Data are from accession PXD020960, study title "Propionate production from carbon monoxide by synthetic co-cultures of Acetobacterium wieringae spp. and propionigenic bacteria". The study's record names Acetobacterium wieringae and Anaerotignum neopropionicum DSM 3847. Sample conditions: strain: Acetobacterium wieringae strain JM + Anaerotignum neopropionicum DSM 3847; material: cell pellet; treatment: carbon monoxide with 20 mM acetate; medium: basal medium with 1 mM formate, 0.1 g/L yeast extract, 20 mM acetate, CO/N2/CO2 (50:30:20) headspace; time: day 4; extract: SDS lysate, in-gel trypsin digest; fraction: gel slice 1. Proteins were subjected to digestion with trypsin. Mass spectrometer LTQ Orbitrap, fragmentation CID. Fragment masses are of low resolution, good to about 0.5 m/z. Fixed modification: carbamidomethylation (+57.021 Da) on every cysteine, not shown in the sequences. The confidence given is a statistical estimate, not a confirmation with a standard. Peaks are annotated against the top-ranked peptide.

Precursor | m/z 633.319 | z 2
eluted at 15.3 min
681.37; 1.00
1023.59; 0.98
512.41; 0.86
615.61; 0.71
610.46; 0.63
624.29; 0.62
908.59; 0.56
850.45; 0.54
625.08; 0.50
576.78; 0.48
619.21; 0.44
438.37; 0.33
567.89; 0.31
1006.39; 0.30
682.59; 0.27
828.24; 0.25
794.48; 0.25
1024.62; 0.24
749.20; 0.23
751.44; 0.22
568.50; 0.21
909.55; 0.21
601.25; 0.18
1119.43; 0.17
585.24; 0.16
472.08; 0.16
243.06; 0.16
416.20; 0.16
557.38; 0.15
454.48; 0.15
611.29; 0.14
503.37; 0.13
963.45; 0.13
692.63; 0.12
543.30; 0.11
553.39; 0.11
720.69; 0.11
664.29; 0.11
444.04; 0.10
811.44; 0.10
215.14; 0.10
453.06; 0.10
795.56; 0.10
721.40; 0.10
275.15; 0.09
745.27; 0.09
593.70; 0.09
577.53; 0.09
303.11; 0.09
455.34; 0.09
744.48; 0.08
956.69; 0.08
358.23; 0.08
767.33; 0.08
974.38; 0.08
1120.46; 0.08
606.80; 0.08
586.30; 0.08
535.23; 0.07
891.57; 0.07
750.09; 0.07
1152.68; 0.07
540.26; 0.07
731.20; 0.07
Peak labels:
| m/z | ion |
|---|---|
| 215.14 | a2 |
| 243.06 | b2 |
| 275.15 | y2 |
| 358.23 | b3 |
| 438.37 | y3 |
| 472.08 | b4 |
| 512.41 | y9^2 |
| 535.23 | y4-H2O |
| 553.39 | y4 |
| 576.78 | y10^2 |
| 585.24 | b5 |
| 586.30 | b5 isotope |
| 610.46 | y5 |
| 611.29 | y5 isotope |
| 624.29 | precursor-H2O^2 |
| 664.29 | y6-NH3 |
| 681.37 | y6 |
| 794.48 | y7 |
| 795.56 | y7 isotope |
| 811.44 | b8-NH3 |
| 828.24 | b8 |
| 891.57 | y8-NH3 |
| 908.59 | y8 |
| 909.55 | y8 isotope |
| 974.38 | b9-NH3 |
| 1023.59 | y9 |
| 1024.62 | y9 isotope |
| 1119.43 | b10 |
| 1120.46 | b10 isotope |
| 1152.68 | y10 |
Match: IEDNLAGDYKK, 0.90
PTMs: none
Calculated mass: 1264.6299 Da
Explained intensity: 57%
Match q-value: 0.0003
Measured neutral mass: 1264.623 Da